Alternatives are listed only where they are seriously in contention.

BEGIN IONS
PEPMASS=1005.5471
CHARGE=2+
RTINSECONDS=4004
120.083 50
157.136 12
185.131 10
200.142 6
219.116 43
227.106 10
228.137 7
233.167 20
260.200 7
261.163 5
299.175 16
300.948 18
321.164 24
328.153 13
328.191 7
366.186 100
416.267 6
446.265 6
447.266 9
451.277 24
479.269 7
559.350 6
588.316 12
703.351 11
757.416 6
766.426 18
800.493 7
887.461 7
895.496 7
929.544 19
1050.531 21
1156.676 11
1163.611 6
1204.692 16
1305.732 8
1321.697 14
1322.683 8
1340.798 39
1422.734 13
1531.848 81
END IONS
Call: IVDFLTGTIYAIN(deam)GDIQR, very likely
Calculated mass: 2009.0470 Da; Mass error: +16.3 ppm; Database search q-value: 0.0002; Protein match: Cell division protein SepF (sepF, A0AAW9K9C4); Species: Carnobacterium maltaromaticum
Fragment annotation:
- 120.083: imm F
- 328.191: b3
- 416.267: y3
- 588.316: y5
- 703.351: y13-NH3²⁺
- 887.461: y8
- 1050.531: y9
- 1163.611: y10
- 1321.697: y12
- 1422.734: b13

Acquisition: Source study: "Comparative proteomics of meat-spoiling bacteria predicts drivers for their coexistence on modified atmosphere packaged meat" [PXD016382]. Sample details: material: bacterial cells; medium: meat simulation medium; time: exponential growth phase. The protein sample was treated with trypsin for digestion. Spectra from Q Exactive HF-X, fragmentation method HCD.